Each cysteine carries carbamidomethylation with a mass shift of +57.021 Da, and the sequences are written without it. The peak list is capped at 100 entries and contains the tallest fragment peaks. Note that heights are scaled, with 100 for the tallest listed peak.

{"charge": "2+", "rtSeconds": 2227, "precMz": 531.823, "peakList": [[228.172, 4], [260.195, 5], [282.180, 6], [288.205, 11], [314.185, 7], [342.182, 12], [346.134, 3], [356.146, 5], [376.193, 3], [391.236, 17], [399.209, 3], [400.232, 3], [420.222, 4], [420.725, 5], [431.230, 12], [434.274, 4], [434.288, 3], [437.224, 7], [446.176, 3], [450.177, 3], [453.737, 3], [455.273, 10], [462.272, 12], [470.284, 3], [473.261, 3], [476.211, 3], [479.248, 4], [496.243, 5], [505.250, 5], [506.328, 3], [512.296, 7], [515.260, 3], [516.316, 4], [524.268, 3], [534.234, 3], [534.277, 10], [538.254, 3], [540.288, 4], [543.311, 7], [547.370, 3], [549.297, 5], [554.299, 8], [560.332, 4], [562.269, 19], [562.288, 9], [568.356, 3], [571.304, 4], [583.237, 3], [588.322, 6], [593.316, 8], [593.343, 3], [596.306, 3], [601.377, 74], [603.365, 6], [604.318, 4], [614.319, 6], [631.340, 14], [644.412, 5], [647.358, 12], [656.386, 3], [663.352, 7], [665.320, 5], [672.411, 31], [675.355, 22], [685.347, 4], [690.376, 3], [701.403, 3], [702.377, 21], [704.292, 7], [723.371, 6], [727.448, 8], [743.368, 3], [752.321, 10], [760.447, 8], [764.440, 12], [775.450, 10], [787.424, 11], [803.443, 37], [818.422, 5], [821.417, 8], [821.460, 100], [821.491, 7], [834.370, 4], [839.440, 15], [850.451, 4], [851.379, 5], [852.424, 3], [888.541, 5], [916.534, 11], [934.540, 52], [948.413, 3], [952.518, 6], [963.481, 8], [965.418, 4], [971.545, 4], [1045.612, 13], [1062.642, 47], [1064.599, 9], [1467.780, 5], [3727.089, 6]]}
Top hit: KIGYPIMIK (very high)
Modifications: none
Molecular formula: C51H87N11O11S
Calculated monoisotopic mass: 1061.6307 Da
Share of listed intensity explained: 48%
Backbone bonds with an ion: 7 of 8
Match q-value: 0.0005
Marked peaks:
  260.195 y2
  282.180 b3-NH3
  342.182 internal PIM
  391.236 y3
  431.230 internal IGYP
  434.274 a4
  462.272 b4
  505.250 internal YPIM
  601.377 y5
  644.412 a6
  672.411 b6
  764.440 y6
  775.450 a7
  803.443 b7
  821.460 y7
  888.541 a8
  916.534 b8
  934.540 y8
  1062.642 parent

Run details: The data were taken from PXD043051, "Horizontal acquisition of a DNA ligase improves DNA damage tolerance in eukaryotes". Derived from Adineta vaga. Experimental condition: material: whole animal soluble protein extract. Proteolytic enzyme: trypsin. These spectra were measured on timsTOF Pro.